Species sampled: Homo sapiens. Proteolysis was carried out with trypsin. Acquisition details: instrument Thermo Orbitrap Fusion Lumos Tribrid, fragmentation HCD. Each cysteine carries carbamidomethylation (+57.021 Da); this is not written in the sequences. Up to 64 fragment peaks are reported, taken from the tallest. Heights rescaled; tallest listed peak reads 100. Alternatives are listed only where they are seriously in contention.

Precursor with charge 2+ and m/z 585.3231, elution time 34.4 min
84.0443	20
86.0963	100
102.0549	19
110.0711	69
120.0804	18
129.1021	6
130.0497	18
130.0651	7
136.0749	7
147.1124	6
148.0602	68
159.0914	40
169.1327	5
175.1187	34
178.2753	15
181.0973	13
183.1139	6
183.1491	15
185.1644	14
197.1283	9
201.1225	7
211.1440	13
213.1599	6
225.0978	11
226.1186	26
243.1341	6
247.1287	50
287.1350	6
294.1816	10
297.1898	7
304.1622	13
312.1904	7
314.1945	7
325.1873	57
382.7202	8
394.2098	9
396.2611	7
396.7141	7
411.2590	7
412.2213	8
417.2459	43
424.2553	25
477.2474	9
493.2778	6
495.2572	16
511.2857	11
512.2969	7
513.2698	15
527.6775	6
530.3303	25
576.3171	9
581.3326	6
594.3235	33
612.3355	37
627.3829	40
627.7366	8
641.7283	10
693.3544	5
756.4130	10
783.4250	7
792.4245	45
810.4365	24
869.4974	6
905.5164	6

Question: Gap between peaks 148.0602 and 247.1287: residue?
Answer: The gap comes to 99.0685. The residue that fits is valine (V), residue mass 99.0684.

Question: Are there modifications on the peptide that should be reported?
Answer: Nope.

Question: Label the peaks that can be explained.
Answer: y1 +E = 148.06, y2 +V = 247.13, b2 +VP = 197.13, b3 +Q = 325.19, b4 +V = 424.26, b5 +S = 511.29, b6 +T = 612.34, b8 +PT = 810.44, y1-H2O = 130.05, b5-H2O = 493.28, b6-H2O = 594.32, b8-H2O = 792.42, b9-H2O = 905.52, a2 = 169.13, a3 = 297.19, a4 = 396.26, parent-H2O 2+ = 576.32, int(LV-CO) = 185.16, int(LV) = 213.16, int(PQ) = 226.12, int(PTL-H2O) = 294.18, int(PTL) = 312.19, int(PTLV) = 411.26, int(PQVS) = 412.22, int(PQVST) = 513.27, imm. E-H2O = 84.04, imm. L/I = 86.10, imm. E = 102.05

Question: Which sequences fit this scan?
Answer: VPQVSTPTLVE (99%)

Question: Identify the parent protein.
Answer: Albumin (ALB, P02768), residues 439 to 449 (not unique: other genes encoding it, 1).

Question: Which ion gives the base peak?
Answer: The ion at m/z 86.0963 is imm. L/I, corresponding to the immonium ion of leucine or isoleucine.

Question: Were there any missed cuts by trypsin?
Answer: Missed cleavages: none.

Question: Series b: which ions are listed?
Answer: b2, b3, b4, b5, b6 and b8.